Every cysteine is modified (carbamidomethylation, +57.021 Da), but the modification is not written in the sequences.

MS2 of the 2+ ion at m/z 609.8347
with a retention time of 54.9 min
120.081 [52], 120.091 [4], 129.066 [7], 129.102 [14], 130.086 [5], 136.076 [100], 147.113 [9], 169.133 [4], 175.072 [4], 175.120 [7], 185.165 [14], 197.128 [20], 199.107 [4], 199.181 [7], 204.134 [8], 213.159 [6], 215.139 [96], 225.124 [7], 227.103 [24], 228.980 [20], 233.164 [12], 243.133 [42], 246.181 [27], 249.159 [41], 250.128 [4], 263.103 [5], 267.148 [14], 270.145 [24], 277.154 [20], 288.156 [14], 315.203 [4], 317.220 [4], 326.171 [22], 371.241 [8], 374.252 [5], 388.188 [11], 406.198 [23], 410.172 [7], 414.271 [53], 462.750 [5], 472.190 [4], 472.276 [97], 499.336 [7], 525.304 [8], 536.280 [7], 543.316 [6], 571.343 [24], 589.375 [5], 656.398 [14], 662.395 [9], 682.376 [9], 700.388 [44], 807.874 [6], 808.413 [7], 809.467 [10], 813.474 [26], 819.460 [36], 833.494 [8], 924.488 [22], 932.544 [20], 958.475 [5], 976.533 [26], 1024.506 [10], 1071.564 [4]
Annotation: [(136.076, "imm Y"), (472.276, "y4"), (215.139, "a2"), (700.388, "y6"), (243.133, "b2"), (249.159, "int(IY-28)"), (246.181, "y2"), (813.474, "y7"), (976.533, "y8"), (227.103, "int(PE)"), (571.343, "y5"), (406.198, "b3"), (326.171, "int(EVP)"), (277.154, "int(IY)"), (197.128, "int(VP)"), (129.102, "y1-18"), (388.188, "b3-18"), (147.113, "y1"), (682.376, "y6-18"), (225.124, "b2-18"), (130.086, "y1-17"), (169.133, "int(VP-28)"), (199.107, "int(PE-28)")]
Best candidate: EIYIEVPEVK
Est. probability: 99%
Elemental formula: C57H91N11O18; Precursor mass error: +0.4 ppm; Share of listed intensity explained: 59%; Backbone bonds with an ion: 7 of 9; Neutral mass: 1217.655 Da; Order not shown by the fragments: E1-I2, P7-E8

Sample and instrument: The digestion used trypsin. Fragmentation by HCD; spectra measured on Orbitrap Exploris 480.